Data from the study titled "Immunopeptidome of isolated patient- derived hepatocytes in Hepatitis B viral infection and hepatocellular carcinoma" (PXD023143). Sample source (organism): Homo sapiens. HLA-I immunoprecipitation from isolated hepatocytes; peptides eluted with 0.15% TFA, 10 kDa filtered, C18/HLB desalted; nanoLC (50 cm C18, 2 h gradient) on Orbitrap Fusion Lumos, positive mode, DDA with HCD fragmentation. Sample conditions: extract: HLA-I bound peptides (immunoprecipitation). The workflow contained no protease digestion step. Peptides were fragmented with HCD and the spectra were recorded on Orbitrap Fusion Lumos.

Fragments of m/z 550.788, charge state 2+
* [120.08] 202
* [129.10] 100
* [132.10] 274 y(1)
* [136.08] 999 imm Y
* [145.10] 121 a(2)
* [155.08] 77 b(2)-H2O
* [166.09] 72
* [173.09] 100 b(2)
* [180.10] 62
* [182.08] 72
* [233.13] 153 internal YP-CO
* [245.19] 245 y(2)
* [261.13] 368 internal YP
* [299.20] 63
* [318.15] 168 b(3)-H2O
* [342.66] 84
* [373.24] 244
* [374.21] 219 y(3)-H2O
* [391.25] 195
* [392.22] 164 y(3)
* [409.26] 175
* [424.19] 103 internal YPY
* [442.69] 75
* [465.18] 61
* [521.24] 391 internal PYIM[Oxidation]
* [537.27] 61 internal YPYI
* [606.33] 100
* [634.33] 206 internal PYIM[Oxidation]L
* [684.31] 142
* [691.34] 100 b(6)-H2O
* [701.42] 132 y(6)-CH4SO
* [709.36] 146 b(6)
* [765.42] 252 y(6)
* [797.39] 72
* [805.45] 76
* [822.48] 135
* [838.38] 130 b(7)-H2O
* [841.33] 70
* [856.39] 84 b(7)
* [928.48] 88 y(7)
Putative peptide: ATYPYIM[Oxidation]LI (very high, 99%)
Formula: C53H81N9O14S
Calculated monoisotopic mass: 1099.5624 Da
Share of listed intensity explained: 70%
Bonds covered: 5 of 8
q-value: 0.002
Protein match: Sodium- and chloride-dependent GABA transporter 1 (SLC6A1, P30531)
Organism: Homo sapiens